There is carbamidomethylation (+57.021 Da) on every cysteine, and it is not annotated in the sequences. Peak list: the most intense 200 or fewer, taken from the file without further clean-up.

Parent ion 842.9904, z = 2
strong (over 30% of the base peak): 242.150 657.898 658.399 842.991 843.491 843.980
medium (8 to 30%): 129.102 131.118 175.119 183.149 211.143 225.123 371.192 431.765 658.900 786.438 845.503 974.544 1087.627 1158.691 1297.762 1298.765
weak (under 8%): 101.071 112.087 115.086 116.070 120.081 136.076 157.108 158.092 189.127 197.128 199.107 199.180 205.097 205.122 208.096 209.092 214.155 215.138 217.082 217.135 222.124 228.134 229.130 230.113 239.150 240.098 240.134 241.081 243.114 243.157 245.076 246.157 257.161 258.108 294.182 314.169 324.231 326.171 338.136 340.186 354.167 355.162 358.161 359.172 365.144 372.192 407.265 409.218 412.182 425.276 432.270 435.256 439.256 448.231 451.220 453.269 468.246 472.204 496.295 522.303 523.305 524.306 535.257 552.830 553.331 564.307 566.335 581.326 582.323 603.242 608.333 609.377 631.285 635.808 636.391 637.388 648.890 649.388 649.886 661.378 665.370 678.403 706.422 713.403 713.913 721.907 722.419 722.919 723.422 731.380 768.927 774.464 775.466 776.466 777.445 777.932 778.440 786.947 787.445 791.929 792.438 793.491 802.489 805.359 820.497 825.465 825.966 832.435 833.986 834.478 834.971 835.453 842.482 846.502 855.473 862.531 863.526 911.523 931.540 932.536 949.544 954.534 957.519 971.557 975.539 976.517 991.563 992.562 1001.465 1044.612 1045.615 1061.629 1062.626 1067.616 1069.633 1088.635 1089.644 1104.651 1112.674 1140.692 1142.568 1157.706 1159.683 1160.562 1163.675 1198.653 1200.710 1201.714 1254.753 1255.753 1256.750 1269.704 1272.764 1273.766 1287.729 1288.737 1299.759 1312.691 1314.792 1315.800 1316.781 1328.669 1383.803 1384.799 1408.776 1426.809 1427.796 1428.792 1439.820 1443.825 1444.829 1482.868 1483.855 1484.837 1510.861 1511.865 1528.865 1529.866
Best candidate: LQEPLLEALRLYAR - 99%
Modifications: none; Theoretical neutral mass: 1683.9672 Da; Mass error: -0.6 ppm; Bond coverage: 11 of 13; Measured neutral mass: 1683.966 Da; Order taken from the database: L1-Q2, A8-L9
What each peak is:
101.071 → Q immonium
112.087 → R-17 immonium
136.076 → Y immonium
157.108 → y1-18
158.092 → y1-17
175.119 → y1
183.149 → internal PL-28
211.143 → internal PL
214.155 → a2
225.123 → b2-17
229.130 → y2-17
230.113 → internal QE-28
240.098 → internal QE-18
242.150 → b2
246.157 → y2
258.108 → internal QE
314.169 → internal LEA
340.186 → internal EPL
354.167 → b3-17
355.162 → internal QEP
371.192 → b3
372.192 → b3+i
409.218 → y3
431.765 → y7^2
432.270 → y7^2+i
451.220 → b4-17
453.269 → internal EPLL
468.246 → b4
522.303 → y4
523.305 → y4+i
524.306 → internal PLLEA
552.830 → y9^2
553.331 → a5
564.307 → b5-17
581.326 → b5
609.377 → y10^2
637.388 → internal PLLEAL
648.890 → y11-18^2
649.388 → y11-17^2
649.886 → y11-17^2+i
657.898 → y11^2
658.399 → y11^2+i
658.900 → y11^2+2i
661.378 → y5-17
678.403 → y5
722.419 → y12^2
722.919 → y12^2+i
723.422 → y12^2+2i
774.464 → y6-17
775.466 → y6-17+i
776.466 → y6-17+2i
777.445 → y13-18^2
777.932 → y13-17^2
778.440 → y13-17^2+i
833.986 → precursor-18^2
834.478 → precursor-17^2
842.991 → precursor^2
843.491 → precursor^2+i
845.503 → y7-17
846.502 → y7-17+i
862.531 → y7
974.544 → y8-17
975.539 → y8-17+i
991.563 → y8
992.562 → y8+i
1087.627 → y9-17
1088.635 → y9-17+i
1089.644 → y9-17+2i
1104.651 → y9
1163.675 → b10
1200.710 → y10-17
1201.714 → y10-17+i
1297.762 → y11-17
1298.765 → y11-17+i
1299.759 → y11-17+2i
1314.792 → y11
1315.800 → y11+i
1426.809 → y12-17
1439.820 → b12
1443.825 → y12
1444.829 → y12+i
1482.868 → a13
1510.861 → b13
1511.865 → b13+i
Apparently also in the isolation window: DELNMIVEEVRAIR (2+), giving b2 245.076, b3 358.161, b4 472.204, b5 603.242, y8 971.557

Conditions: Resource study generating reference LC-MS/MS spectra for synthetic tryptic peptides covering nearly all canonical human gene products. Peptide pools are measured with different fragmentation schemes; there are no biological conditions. Conditions of this sample: run type: standard. Peptide fragmentation: HCD. The sample consists of synthetic peptides.